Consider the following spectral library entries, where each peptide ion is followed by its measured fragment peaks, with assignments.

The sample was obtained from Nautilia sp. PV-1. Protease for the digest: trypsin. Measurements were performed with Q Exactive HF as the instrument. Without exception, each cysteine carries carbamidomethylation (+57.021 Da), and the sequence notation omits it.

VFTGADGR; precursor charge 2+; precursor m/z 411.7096
723.338:137 (y7)
705.331:67 (y7-H2O)
675.335:62
621.364:215
620.355:146
586.258:133
579.290:65
576.273:962 (y6)
545.220:160
515.294:267
475.225:262 (y5)
434.187:75
421.223:46
418.205:44 (y4)
400.229:262
357.224:54
353.169:45 (y7-H2O^2)
347.168:67 (y3)
343.166:46
322.155:70
319.161:72
281.144:45
281.017:44
247.144:138 (b2)
234.144:70
233.165:175
232.140:466 (y2)
225.123:64
219.149:554 (a2)
215.484:442
215.139:150
208.108:48
201.123:50
197.128:175
175.119:214 (y1)
173.128:525
173.093:46
166.952:42
158.092:69 (y1-NH3)
147.113:207
136.076:188
131.694:43
130.086:135
129.102:356
120.081:1000 (immonium F)
Certainty: very high

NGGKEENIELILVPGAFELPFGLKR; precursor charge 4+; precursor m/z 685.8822
1331.736:204 (y12)
1106.630:81 (y9)
1084.528:181 (b10)
1015.619:64
971.437:258 (b9)
959.554:159 (y8)
944.581:365
860.430:61
842.401:54 (b8)
830.522:169 (y7)
729.314:69 (b7)
717.437:362 (y6)
715.909:214 (y13^2)
666.375:1000 (y12^2)
666.321:66
617.849:58 (y11^2)
615.313:66 (int(PGAFEL))
542.763:170 (b10^2)
502.227:71 (int(PGAFE))
486.224:100 (b5)
472.792:58
472.224:62
445.977:53
430.087:96
429.086:63
373.185:54 (int(PGAF))
360.027:80
359.221:58 (y6^2)
359.027:76
357.175:52 (int(ENI))
345.191:56
340.259:51 (int(LIL))
339.166:93 (int(ENI-H2O))
303.325:79
272.087:54
244.895:53
243.133:78 (int(IE))
227.175:87 (int(LI))
226.118:182 (int(PGA))
216.046:155
216.036:190
216.021:241
216.005:64
215.138:104 (int(IE-CO))
199.181:86 (int(LI-CO))
185.165:64
155.081:54 (int(PG))
147.112:56
120.081:77 (immonium F)
Certainty: very high

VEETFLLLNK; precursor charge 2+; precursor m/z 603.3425
1106.611:154 (y9)
1088.596:76 (y9-H2O)
977.565:384 (y8)
959.552:74 (y8-H2O)
901.544:113
848.523:274 (y7)
800.499:112
747.474:192 (y6)
715.365:60
672.441:102
600.407:228 (y5)
586.323:90
559.354:179
559.311:22
507.209:20 (int(EETF))
491.250:112 (int(ETFL))
489.197:70
487.323:366 (y4)
475.289:80 (int(TFLL))
473.239:115
471.187:26
463.255:50
461.200:21
445.244:47
443.192:56
441.196:20 (b4-H2O)
378.165:116 (int(ETF))
374.240:418 (y3)
362.206:139 (int(TFL))
360.159:101
358.161:51 (b3)
344.197:19 (int(TFL-H2O))
342.129:67
341.219:27 (int(LLN))
324.118:23
314.150:23
312.156:20
306.144:28
261.156:444 (y2)
259.093:88 (int(EE))
249.124:115 (int(TF))
247.107:23
244.129:88 (y2-NH3)
241.081:53 (int(EE-H2O))
233.165:21
231.097:56 (int(ET))
229.118:705 (b2)
227.175:96 (int(LL))
226.118:86
221.128:59 (int(TF-CO))
219.113:45
213.086:85 (int(ET-H2O))
209.092:20
201.123:1000 (a2)
199.180:69 (int(LL-CO))
183.113:107
175.119:21
157.134:52
147.113:98 (y1)
136.076:60
130.086:52 (y1-NH3)
129.102:209 (y1-H2O)
120.081:259 (immonium F)
102.055:91 (immonium E)
Certainty: very high